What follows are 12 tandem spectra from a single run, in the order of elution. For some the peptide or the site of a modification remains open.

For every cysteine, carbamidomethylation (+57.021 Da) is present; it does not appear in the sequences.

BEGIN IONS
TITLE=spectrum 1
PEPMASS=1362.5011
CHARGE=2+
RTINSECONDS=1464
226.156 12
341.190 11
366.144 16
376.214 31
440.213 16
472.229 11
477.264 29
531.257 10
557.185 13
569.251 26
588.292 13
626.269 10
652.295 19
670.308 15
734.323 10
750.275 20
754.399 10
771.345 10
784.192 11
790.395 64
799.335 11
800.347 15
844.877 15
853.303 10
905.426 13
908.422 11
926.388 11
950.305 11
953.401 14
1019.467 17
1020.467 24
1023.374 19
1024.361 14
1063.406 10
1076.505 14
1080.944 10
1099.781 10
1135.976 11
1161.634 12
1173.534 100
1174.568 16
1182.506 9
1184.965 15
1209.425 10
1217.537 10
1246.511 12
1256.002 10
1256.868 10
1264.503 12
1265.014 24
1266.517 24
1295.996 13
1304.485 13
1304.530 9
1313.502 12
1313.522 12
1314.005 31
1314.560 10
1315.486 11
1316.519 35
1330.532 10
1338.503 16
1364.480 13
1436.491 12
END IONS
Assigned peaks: y3 (376.214), y4 (477.264), y7 (790.395), y8 (905.426), y9 (1019.467), y10 (1076.505), y11 (1173.534), y5-18 (588.292), y22-98^2 (1184.965), b4-98 (440.213), b5-98 (569.251), b6-98 (670.308), b6-18 (750.275), b7-98 (799.335), b9-98 (1023.374), b11-98 (1209.425), prec-98^2 (1313.522)
Leading candidate: EQLS[Phospho]ETEGS[Phospho]GEDEPGNDPSETTQK
Confidence in the match: more likely than not, 80%
Also possible: EQLSET[Phospho]EGS[Phospho]GEDEPGNDPSETTQK - less likely, 10%
Protein match: Ubiquitin carboxyl-terminal hydrolase 4 (USP4, Q13107)
Position in protein: 672-695

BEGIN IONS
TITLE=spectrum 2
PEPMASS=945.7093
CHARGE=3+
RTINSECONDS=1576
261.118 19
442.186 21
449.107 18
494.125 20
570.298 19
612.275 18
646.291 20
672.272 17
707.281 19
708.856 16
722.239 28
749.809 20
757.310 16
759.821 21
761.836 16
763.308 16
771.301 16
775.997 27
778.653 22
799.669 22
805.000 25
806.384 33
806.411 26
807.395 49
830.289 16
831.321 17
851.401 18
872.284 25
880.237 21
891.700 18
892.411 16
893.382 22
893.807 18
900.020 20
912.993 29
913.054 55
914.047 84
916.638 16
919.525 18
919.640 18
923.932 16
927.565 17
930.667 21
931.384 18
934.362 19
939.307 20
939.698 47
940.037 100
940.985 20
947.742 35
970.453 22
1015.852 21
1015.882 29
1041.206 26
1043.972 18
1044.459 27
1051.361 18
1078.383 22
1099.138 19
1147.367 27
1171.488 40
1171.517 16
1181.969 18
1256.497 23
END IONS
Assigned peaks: y8 (806.384), y12^2 (646.291), y21^2 (1171.488), b3 (494.125), b6 (880.237), b11^2 (722.239), b14^2 (893.807), b18-18^2 (1078.383), prec-98^3 (913.054), prec-18^3 (939.698), prec-17^3 (940.037)
Leading candidate: YY[Phospho]SPCEEHPAETNQNEGSESGTIR
Confidence in the match: less likely, 30%
Also possible: YYS[Phospho]PCEEHPAETNQNEGSESGTIR - less likely, 25%

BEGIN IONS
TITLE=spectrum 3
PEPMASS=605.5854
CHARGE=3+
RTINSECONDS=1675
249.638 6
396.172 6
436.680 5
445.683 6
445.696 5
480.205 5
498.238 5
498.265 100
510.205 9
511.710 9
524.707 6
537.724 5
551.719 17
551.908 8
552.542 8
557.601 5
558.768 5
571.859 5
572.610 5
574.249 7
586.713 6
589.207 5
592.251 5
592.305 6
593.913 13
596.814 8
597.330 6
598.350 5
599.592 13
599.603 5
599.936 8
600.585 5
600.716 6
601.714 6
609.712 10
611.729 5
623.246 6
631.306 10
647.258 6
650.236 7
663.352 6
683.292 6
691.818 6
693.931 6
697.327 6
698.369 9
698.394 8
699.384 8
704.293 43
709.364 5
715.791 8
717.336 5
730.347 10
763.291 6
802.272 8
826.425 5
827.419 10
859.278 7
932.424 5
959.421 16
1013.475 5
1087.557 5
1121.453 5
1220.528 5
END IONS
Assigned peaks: y4 (498.265), y4^2 (249.638), y5 (597.330), y6 (698.369), y7 (827.419), y9 (1013.475), b6 (802.272), b7 (859.278), b10^2 (609.712), y9-18^2 (498.238), b6-98 (704.293), b8-98^2 (445.683), b9-98^2 (510.205), b10-18^2 (600.716), b11-18^2 (650.236), b13-18^2 (763.291), prec-18^3 (599.592)
Leading candidate: RFS[Phospho]DSEGEETVPEPR
Confidence in the match: about even, 55%
Also possible: RFSDS[Phospho]EGEETVPEPR - less likely, 35%
Protein match: Battenin (CLN3, Q13286)
Position in protein: 10-24

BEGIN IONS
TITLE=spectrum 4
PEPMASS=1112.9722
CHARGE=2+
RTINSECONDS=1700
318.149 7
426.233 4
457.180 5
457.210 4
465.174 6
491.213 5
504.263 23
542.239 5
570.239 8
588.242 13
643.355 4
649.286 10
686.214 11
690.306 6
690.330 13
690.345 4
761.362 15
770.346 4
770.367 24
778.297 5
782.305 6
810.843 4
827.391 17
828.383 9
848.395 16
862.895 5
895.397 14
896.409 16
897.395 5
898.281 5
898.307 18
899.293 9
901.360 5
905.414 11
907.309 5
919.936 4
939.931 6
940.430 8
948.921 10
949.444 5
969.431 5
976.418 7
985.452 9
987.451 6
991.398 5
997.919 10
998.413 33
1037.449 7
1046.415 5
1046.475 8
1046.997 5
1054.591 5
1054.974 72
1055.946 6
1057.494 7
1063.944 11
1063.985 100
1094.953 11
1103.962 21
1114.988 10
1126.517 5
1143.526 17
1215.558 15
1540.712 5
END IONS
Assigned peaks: y4 (504.263), y6 (690.330), y7 (761.362), y8 (848.395), y9 (985.452), y11 (1143.526), y15^2 (770.367), y16^2 (827.391), y19^2 (997.919), b3 (318.149), b6 (686.214), b8 (898.307), y11-17 (1126.517), y18-98^2 (905.414), y19-98^2 (948.921), b6-98 (588.242), prec-98^2 (1063.985), prec-18^2 (1103.962)
Leading candidate: VMSSS[Phospho]NPDLAGTHSAADEEVK
Confidence in the match: more likely than not, 65%
Also possible: VMSS[Phospho]SNPDLAGTHSAADEEVK - less likely, 30%
Protein match: Dedicator of cytokinesis protein 8 (DOCK8, Q8NF50)
Position in protein: 900-920

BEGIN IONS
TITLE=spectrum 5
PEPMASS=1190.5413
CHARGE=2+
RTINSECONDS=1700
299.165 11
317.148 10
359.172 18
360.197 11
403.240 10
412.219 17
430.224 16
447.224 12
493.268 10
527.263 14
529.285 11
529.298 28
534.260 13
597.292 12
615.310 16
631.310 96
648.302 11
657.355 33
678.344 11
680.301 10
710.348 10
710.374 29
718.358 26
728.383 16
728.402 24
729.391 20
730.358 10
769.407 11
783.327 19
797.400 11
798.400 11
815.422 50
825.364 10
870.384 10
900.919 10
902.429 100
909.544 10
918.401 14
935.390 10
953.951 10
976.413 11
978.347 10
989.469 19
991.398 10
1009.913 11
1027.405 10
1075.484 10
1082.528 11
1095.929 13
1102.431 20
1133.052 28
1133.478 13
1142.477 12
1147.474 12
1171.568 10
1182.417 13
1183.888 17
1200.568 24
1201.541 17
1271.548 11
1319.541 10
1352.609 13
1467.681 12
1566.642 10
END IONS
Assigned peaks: y3 (360.197), y4 (447.224), y5 (534.260), y6 (631.310), y7 (718.358), y9 (902.429), y10 (989.469), y13 (1200.568), y16^2 (783.327), b5 (430.224), b6 (529.298), b7 (657.355), b8 (728.402), b9 (815.422), y16-98 (1467.681), b5-18 (412.219), b8-18 (710.374), b9-18 (797.400), b9-17 (798.400), b12-98 (1082.528)
Leading candidate: ALSSAVQASPTS[Phospho]PGGSPSSPSSGQR
Confidence in the match: highly likely, 85%
Also possible: ALSSAVQASPT[Phospho]SPGGSPSSPSSGQR - less likely, 10%
Molecular formula: C93H155N30O41P
Protein match: Histone-lysine N-methyltransferase 2A (KMT2A, Q03164)
Position in protein: 3500-3524
Order taken from the database: A1-A5, P10-S12, P13-G15, P17-S18, G23-R25

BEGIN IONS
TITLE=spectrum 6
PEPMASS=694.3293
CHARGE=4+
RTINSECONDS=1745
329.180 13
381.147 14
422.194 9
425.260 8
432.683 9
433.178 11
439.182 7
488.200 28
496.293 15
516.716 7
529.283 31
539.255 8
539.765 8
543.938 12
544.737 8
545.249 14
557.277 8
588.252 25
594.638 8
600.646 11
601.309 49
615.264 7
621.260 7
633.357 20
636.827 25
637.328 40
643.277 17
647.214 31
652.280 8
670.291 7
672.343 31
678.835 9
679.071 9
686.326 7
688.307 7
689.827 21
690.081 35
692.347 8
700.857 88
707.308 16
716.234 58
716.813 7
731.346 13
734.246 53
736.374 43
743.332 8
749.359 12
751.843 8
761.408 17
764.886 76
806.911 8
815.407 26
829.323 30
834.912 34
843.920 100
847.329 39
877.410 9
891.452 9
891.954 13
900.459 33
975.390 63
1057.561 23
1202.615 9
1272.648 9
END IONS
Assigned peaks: y3 (425.260), y4 (496.293), y5 (633.357), y6 (761.408), y9 (1057.561), y9^2 (529.283), y11^2 (601.309), y12 (1272.648), y12^2 (636.827), y13^2 (672.343), y14^2 (700.857), y15^2 (736.374), y16^2 (764.886), y17^2 (815.407), y17^3 (543.938), y18^2 (843.920), y19^2 (900.459), y19^3 (600.646), b6 (647.214), b7 (734.246), b8 (847.329), b9 (975.390), b9^2 (488.200), b10^2 (544.737), b13^2 (652.280), y14-17^2 (692.347), y18-18^2 (834.912), y19-18^2 (891.452), y19-17^2 (891.954), b4-98 (381.147), b7-18 (716.234), b8-98 (749.359), b8-18 (829.323), b9-98 (877.410), b12-17^2 (615.264), b13-18^2 (643.277), b15-18^2 (707.308), prec-18^4 (689.827), prec-17^4 (690.081), internal-SLQ (329.180)
Leading candidate: SHSS[Phospho]PASLQLGTGAGAAGSPAQQHAHLR
Confidence in the match: more likely than not, 70%
Also possible: SHS[Phospho]SPASLQLGTGAGAAGSPAQQHAHLR - less likely, 20%; S[Phospho]HSSPASLQLGTGAGAAGSPAQQHAHLR - less likely, 5%
Protein match: WW domain-containing transcription regulator protein 1 (WWTR1, Q9GZV5)
Position in protein: 87-114

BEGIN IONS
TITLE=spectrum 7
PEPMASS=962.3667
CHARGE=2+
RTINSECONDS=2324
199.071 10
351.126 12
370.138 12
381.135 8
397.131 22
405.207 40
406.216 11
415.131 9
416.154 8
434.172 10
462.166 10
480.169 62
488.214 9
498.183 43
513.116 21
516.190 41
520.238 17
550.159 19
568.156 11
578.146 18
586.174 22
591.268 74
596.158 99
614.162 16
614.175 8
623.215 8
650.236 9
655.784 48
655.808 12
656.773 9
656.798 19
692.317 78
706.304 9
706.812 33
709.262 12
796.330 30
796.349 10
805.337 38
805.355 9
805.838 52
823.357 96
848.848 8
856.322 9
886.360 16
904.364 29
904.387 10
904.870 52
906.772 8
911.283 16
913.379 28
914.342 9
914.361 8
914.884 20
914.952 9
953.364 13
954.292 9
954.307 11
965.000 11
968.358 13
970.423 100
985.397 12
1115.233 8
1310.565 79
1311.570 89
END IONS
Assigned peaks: y3 (405.207), y4 (520.238), y5 (591.268), y6 (692.317), y7 (823.357), y8 (970.423), y11 (1310.565), y11^2 (655.784), y12^2 (706.304), b4 (513.116), b5 (614.175), b8 (954.307), y7-18 (805.355), y14-98^2 (805.337), y15-98^2 (848.848), b2-18 (199.071), b5-98 (516.190), b5-18 (596.158), b8-98 (856.322), a5 (586.174), prec-98^2 (913.379), prec-18^2 (953.364), internal-PDQF (488.214), y14-98^2 M+1 (805.838), y11 M+1 (1311.570)
Leading candidate: ESS[Phospho]ETPDQFMTADETR
Confidence in the match: about even, 60%
Also possible: ESSET[Phospho]PDQFMTADETR - less likely, 25%; ES[Phospho]SETPDQFMTADETR - less likely, 15%
Protein match: CD44 antigen (CD44, P16070)
Position in protein: 716-731

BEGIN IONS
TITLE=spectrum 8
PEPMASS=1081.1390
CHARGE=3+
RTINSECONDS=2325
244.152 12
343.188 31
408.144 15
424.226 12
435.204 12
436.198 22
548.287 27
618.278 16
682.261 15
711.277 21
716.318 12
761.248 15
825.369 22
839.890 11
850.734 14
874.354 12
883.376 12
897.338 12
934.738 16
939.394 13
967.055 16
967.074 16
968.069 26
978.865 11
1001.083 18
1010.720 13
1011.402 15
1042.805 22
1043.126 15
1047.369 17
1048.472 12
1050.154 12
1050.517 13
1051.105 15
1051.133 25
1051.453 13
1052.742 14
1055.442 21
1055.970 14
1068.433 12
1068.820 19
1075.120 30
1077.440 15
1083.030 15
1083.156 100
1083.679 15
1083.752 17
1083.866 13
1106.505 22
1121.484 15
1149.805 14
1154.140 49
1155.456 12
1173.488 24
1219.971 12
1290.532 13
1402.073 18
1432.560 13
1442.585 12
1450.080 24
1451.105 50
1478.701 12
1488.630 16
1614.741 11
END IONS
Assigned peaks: y3 (435.204), y4 (548.287), y10 (1106.505), y11^2 (618.278), y26^2 (1450.080), b3 (343.188), b19^2 (1068.433), b13-18^2 (716.318), prec-98^3 (1048.472), prec-18^3 (1075.120)
Leading candidate: QLTPPEGS[Phospho]SKSEQDQAENEGEDSAVLMER
Confidence in the match: less likely, 15%
Also possible: QLTPPEGSS[Phospho]KSEQDQAENEGEDSAVLMER - less likely, 15%; QLT[Phospho]PPEGSSKSEQDQAENEGEDSAVLMER - less likely, 15%; QLTPPEGSSKS[Phospho]EQDQAENEGEDSAVLMER - less likely, 10%

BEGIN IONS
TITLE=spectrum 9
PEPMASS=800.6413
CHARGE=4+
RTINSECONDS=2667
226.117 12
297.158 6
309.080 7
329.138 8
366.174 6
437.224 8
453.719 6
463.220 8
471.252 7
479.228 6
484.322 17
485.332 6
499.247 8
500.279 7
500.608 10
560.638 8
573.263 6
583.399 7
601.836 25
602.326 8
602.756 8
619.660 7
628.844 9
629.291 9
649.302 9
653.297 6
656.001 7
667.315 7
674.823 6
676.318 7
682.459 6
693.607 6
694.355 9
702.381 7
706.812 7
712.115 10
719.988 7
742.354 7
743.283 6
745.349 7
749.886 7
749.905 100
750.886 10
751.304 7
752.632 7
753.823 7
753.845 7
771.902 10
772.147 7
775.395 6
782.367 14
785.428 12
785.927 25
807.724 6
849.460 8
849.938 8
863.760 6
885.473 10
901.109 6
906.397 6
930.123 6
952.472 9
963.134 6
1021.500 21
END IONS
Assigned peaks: y4 (484.322), y5 (583.399), y6 (682.459), y11^2 (601.836), y14^2 (749.905), y14^3 (500.279), y15^2 (785.428), y16^2 (849.460), y20^3 (694.355), y26^3 (901.109), y27^3 (930.123), b6 (499.247), b9 (782.367), b11 (952.472), y12-17^2 (628.844), b4-18 (297.158), b12-98 (1021.500), internal-PQ (226.117)
Leading candidate: VASGPSPGEGIS[Phospho]PQSAQAPQAPGDNHVVPVLR
Confidence in the match: more likely than not, 70%
Also possible: VASGPSPGEGISPQS[Phospho]AQAPQAPGDNHVVPVLR - less likely, 20%
Protein match: Major vault protein (MVP, Q14764)
Position in protein: 862-893

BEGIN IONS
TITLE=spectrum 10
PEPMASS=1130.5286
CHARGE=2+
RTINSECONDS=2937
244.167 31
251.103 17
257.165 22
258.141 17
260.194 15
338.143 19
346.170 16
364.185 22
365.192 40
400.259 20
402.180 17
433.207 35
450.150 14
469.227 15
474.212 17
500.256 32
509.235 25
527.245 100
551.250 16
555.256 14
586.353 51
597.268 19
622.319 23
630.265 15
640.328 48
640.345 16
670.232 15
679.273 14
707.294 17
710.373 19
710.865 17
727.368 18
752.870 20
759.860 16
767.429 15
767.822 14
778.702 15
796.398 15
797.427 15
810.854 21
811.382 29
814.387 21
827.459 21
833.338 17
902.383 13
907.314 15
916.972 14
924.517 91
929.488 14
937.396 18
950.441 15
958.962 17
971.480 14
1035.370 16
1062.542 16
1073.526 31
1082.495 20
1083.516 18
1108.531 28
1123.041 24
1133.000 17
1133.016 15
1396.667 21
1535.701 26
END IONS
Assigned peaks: y5 (586.353), y8 (827.459), y9 (924.517), y16^2 (810.854), b2 (251.103), b3 (364.185), b4 (527.245), b5 (640.328), b6 (727.368), b10 (1082.495), y2-17 (258.141), b3-18 (346.170), b4-18 (509.235), b5-18 (622.319), b9-18 (950.441)
Leading candidate: SYLYLSPSGNSS[Phospho]PPGSPTLQK
Confidence in the match: about even, 55%
Also possible: SYLYLS[Phospho]PSGNSSPPGSPTLQK - less likely, 20%; SYLYLSPSGNS[Phospho]SPPGSPTLQK - less likely, 10%; SYLYLSPS[Phospho]GNSSPPGSPTLQK - less likely, 5%
Protein match: Tumor protein D52 (TPD52, P55327)
Position in protein: 25-45

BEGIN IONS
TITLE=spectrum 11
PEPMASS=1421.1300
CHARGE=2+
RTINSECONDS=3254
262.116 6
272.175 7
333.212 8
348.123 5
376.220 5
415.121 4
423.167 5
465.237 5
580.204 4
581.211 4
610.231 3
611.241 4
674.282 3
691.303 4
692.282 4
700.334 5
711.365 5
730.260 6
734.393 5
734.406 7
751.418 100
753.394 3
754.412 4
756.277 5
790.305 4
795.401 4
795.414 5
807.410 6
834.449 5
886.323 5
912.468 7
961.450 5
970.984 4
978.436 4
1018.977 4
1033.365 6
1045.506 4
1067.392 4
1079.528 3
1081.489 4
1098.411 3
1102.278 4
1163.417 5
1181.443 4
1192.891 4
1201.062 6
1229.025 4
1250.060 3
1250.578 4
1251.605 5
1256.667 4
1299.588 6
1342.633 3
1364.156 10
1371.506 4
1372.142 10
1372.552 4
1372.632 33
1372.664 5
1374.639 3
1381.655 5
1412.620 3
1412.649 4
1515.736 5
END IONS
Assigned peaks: y2 (272.175), y6 (751.418), y8 (1045.506), b6 (692.282), y6-17 (734.393), y7-98 (834.449), b6-18 (674.282), b9-18 (1033.365), b10-17 (1181.443), prec-98^2 (1372.142), prec-17^2 (1412.620), prec-98^2 M+1 (1372.632)
Leading candidate: EDVSNFDDEFTSEAPILT[Phospho]PPREPR
Confidence in the match: about even, 60%

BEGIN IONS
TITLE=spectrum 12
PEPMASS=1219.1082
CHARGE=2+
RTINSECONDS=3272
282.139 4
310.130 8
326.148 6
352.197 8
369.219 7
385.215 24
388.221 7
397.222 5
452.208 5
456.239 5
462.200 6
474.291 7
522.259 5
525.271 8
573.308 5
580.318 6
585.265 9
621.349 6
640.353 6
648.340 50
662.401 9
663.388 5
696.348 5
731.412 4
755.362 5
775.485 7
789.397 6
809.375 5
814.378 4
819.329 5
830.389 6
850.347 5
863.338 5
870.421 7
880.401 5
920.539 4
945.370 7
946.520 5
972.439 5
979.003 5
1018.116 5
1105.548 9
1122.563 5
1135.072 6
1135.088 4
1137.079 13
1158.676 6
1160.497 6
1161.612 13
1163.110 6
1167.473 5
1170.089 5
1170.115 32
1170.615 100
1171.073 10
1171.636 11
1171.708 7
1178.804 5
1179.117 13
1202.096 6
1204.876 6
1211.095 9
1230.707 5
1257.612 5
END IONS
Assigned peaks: y3 (369.219), y6 (662.401), y7 (775.485), y11 (1158.676), b3 (385.215), y3-17 (352.197), y15-17^2 (789.397), b6-98 (648.340), b8-18 (972.439), prec-98^2 (1170.115)
Leading candidate: VERPPS[Phospho]PFSMAPQASLPPVPPR
Confidence in the match: more likely than not, 80%
Also possible: VERPPSPFS[Phospho]MAPQASLPPVPPR - less likely, 5%
Protein match: E3 ubiquitin-protein ligase CBL (CBL, P22681)
Position in protein: 478-499

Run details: Taxon: Homo sapiens. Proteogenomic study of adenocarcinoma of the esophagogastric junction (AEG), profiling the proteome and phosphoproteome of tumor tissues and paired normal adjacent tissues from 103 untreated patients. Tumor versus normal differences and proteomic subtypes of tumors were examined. Digestion enzyme: trypsin. For these measurements the instrument was autoflex.